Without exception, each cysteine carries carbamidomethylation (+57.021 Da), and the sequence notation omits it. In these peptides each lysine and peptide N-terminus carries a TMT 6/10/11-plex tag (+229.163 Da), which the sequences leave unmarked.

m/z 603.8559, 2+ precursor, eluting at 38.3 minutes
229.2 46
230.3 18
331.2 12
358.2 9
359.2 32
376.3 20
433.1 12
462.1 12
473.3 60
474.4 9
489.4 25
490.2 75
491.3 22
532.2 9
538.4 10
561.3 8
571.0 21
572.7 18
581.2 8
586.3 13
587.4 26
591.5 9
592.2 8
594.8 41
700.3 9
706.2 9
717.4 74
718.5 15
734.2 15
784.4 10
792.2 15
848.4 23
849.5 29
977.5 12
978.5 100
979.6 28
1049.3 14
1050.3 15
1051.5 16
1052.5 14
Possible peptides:
* GADLMNK (very low, 35%)
* QDLMGGK (very low, 35%)
The evidence is split between these peptides.
Fragment annotation, assuming the first: y(1) 376.3 | y(2) 490.2 | y(4) 734.2 | y(5) 849.5 | b(2) 358.2 | b(3) 473.3 | b(4) 586.3 | b(5) 717.4 | parent-H2O 2+ 594.8 | b(3) isotope 474.4 | y(2) isotope 491.3 | b(5) isotope 718.5

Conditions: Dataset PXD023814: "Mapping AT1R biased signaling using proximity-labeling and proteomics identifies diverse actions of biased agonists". The sample was obtained from Homo sapiens. Sample details: material: cells (streptavidin-enriched proximity-labeled proteins); genotype: doxycycline-inducible AT1R-APEX overexpression; extract: biotin-streptavidin enrichment; method: TMT multiplexed labeling, Orbitrap. Proteins were subjected to digestion with trypsin. Spectra were acquired by CID fragmentation. Fragment m/z values are accurate only to about 0.5.